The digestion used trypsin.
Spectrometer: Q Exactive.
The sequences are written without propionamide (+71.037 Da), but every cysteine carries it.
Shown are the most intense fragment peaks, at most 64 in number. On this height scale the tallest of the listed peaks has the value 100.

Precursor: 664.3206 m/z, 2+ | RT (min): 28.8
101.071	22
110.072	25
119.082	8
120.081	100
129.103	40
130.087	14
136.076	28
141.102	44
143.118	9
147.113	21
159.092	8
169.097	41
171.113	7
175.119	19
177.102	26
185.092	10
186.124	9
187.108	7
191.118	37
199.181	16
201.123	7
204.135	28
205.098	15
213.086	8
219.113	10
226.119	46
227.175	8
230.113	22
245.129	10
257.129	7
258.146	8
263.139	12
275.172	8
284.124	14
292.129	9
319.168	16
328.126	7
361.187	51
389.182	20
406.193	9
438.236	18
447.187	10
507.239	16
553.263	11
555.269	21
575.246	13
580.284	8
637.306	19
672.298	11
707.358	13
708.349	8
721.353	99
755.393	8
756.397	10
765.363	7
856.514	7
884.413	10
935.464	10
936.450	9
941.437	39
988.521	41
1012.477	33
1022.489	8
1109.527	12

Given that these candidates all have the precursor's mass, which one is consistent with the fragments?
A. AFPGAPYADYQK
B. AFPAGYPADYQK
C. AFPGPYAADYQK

AFPAGYPADYQK, option B.

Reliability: confident
Peak labels:
y1	147.113
y2	275.172
y3	438.236
y4	553.263
y6	721.353
y7	884.413
y8	941.437
y9	1012.477
y10	1109.527
y10(2+)	555.269
b2	219.113
y1-H2O	129.103
y1-NH3	130.087
y2-NH3	258.146
a2	191.118
internal PAG	226.119
internal PAD	284.124
internal AGY	292.129
internal PAGY	389.182
internal YPAD	447.187
internal PADYQ	575.246
imm(Q)	101.071
imm(F)	120.081
imm(Y)	136.076